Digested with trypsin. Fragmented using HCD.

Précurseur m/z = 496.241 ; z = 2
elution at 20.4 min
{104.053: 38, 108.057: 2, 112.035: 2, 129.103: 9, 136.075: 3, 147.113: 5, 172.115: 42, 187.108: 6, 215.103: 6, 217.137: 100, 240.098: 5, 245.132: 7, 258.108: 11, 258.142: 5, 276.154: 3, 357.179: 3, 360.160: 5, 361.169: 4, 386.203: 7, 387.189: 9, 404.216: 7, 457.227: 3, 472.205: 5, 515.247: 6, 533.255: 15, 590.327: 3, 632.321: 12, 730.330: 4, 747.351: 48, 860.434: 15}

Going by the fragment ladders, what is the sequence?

In neutral form, the 2+ precursor at m/z 496.241 has a mass of 990.467 Da.

y series (read from the C-terminus; start 19.018, water plus a proton):
y1 147.113: +128.095 = K
y2 276.154: +129.041 = E
y3 404.216: +128.062 = Q
y4 533.255: +129.039 = E
y5 632.321: +99.066 = V
y6 747.351: +115.030 = D
y7 860.434: +113.083 = L/I
Mass difference, last y ion to MH+: 131.04 = M

The b series is read from the N-terminus and starts from a proton (1.007):
b2 245.132: +244.125 = a gap (could be F + P, or L/I + M, in either order)
b3 360.160: +115.028 = D

Peptide match MIDVEQEK; calc. mass 990.469 Da. These steps cannot tell L from I.

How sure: very strong
Interpreted peaks: 104.053 immonium M | 129.103 y1-H2O | 147.113 y1 | 187.108 DV-CO internal | 215.103 DV internal | 217.137 a2 | 240.098 EQ-H2O internal | 245.132 b2 | 258.108 EQ internal | 258.142 y2-H2O | 276.154 y2 | 357.179 VEQ internal | 360.160 b3 | 386.203 y3-H2O | 387.189 y3-NH3 | 404.216 y3 | 457.227 IDVE internal | 472.205 DVEQ internal | 515.247 y4-H2O | 533.255 y4 | 632.321 y5 | 730.330 y6-NH3 | 747.351 y6 | 860.434 y7